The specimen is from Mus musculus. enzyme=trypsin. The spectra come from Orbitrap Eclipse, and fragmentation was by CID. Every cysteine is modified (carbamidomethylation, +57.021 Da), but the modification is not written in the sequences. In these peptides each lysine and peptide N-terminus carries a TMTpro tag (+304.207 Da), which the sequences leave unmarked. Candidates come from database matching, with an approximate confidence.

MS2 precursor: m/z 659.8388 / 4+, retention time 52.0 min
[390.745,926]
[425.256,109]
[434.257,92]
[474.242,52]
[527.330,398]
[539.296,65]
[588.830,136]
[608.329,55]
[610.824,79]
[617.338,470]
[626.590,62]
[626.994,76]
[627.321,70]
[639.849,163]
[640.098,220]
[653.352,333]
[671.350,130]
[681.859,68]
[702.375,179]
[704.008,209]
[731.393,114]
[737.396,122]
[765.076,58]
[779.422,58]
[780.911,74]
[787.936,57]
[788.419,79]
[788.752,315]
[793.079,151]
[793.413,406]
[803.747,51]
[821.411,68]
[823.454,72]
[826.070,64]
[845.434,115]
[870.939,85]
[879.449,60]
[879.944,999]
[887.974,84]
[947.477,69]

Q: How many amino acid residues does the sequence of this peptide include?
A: A total of 21 residues.

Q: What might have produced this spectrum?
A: ESSREALVEPASES(ph)PRPALAR, 99%

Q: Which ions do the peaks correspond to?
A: y5 (527.330), y7++ (390.745), y8 (947.477), y8++ (474.242), b1 (434.257), b7++ (539.296), b8++ (588.830), b9++ (653.352), b11++ (737.396), b12++ (780.911), b13++ (845.434), b16+++ (704.008), b20+++ (821.411), y8-H3PO4++ (425.256), y12-H3PO4++ (617.338), y13-H3PO4++ (681.859), y14-H3PO4++ (731.393), y15-H3PO4++ (787.936), y16-H3PO4++ (823.454), y17-H3PO4++ (887.974), b14-H3PO4++ (879.944), parent+++ (879.449)

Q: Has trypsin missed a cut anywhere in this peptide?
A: 1, namely after R4.

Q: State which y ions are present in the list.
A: y5, y7 and y8.

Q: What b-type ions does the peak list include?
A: b1, b7, b8, b9, b11, b12, b13, b16 and b20.